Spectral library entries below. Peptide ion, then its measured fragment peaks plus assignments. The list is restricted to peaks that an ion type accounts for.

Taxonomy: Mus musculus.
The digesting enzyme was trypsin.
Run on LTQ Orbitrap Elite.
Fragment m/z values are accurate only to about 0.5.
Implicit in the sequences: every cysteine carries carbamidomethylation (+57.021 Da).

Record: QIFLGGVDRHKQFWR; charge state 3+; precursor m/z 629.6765
484.33 36 b4-H2O
500.61 105 y12+++
529.62 338 y7++
617.50 165 b11-H2O++
618.35 751 y4-H2O
665.21 152 y10++
693.67 696 y11++
750.04 176 y12++
823.91 999 y13++
830.24 138 b8
Reliability: very high

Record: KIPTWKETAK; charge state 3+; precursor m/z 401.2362
129.01 95 y1-H2O
147.03 27 y1
339.31 27 b3
448.29 55 y4
480.96 999 y8++
528.58 107 b9++ or y9-H2O++
537.53 284 y9++
576.43 28 y5
Reliability: very high

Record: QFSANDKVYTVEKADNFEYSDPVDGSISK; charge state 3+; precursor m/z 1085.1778
491.30 227 y5
646.33 85 b6-NH3
802.49 999 y8
803.46 363 y8 isotope
840.11 161 b15-H2O++
873.44 171 b8-NH3
917.53 161 y9
936.77 168 y17++
970.65 123 b17-H2O++
993.73 275 y27+++
1001.00 96 y18++
1004.53 305 y10
1005.69 114 y10 isotope
1044.29 137 b18++
1053.60 110 b9
1167.58 330 y11
1168.56 107 y11 isotope
1226.99 533 b21++
1296.53 350 y12
1297.55 128 y12 isotope
1353.65 100 y24++
1364.76 99 b12-H2O
1373.27 190 b24-H2O++
1382.48 215 b24++
1437.37 136 y26-H2O++
1443.77 88 y13
1490.02 211 y27++
1557.84 177 y14
1558.85 122 y14 isotope
1672.83 86 y15
1743.93 105 y16
1744.84 99 y16 isotope
Reliability: very high

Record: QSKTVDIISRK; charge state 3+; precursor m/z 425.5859
129.03 105 y1-H2O
216.15 80 b2
252.26 82 y4++
303.31 34 y2
344.09 26 b3
386.76 26 b7++
466.50 380 y8++
503.45 60 y4
530.60 999 y9++
931.63 16 y8
Reliability: high